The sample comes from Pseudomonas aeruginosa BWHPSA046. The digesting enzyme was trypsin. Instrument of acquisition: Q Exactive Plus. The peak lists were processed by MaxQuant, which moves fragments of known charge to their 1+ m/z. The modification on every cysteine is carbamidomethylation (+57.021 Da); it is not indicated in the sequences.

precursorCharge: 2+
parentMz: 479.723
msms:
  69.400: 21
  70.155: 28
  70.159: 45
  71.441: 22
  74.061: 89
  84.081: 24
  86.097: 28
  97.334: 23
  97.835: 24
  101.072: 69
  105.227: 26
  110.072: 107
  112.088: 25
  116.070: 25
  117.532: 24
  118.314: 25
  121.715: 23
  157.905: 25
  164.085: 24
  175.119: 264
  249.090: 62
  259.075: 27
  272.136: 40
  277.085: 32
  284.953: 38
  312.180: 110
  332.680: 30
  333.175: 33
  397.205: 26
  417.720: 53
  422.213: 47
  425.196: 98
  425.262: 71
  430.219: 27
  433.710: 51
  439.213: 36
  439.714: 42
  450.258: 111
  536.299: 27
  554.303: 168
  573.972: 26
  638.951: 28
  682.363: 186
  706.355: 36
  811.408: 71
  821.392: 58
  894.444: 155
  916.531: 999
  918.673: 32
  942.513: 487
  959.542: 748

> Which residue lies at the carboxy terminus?
Arginine, R.

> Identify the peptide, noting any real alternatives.
M[Oxidation]EQELHR (prob. 99%)

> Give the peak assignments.
175.119 y1, 682.363 y5, 554.303 y4, 312.180 y2, 110.072 immonium H, 811.408 y6, 425.262 y3, 101.072 immonium Q, 249.090 a2, 333.175 y5-NH3^2, 277.085 b2, 332.680 y5-H2O^2, 86.097 immonium L/I, 536.299 y4-H2O, 259.075 b2-H2O, 397.205 y6-H2O^2, 112.088 immonium R-NH3